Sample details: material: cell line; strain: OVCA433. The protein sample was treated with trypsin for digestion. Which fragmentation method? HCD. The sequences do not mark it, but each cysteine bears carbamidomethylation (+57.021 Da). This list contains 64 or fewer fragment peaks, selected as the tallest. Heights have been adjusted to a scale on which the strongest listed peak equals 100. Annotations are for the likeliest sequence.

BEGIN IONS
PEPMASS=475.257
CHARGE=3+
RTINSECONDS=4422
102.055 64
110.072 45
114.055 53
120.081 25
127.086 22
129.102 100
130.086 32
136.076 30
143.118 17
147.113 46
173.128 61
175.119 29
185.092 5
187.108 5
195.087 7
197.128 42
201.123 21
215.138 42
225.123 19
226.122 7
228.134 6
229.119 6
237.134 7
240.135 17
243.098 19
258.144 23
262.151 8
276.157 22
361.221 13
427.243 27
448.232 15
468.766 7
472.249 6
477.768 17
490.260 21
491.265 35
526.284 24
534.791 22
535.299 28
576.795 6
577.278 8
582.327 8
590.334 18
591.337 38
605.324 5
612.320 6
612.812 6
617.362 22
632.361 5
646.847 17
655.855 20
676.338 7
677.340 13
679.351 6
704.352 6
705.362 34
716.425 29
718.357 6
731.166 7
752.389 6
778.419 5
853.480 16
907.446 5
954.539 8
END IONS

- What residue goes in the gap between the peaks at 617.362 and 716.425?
  The gap amounts to 99.063; the matching residue is valine (V) at residue mass 99.068.

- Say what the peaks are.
  y1 = 147.113; y2 = 276.157; y5 = 617.362; y6 = 716.425; y7 = 853.480; y7(2+) = 427.243; y8 = 954.539; y8(2+) = 477.768; y9(2+) = 534.791; y10(2+) = 591.337; y11(2+) = 655.855; b1 = 114.055; b2 = 243.098; y1-H2O = 129.102; y1-NH3 = 130.086; y2-H2O = 258.144; y8-H2O(2+) = 468.766; y9-NH3(2+) = 526.284; y10-H2O(2+) = 582.327; y11-H2O(2+) = 646.847; imm. E = 102.055; imm. H = 110.072

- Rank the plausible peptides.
  (ac)-AELNTHVNVKEK 99%

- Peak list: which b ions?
  b1 and b2.

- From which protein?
  SPATS2-like protein (SPATS2L, Q9NUQ6), residues 2 to 13.

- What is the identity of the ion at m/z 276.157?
  m/z 276.157 corresponds to y2, i.e. the last 2 residues (EK), charge 1+.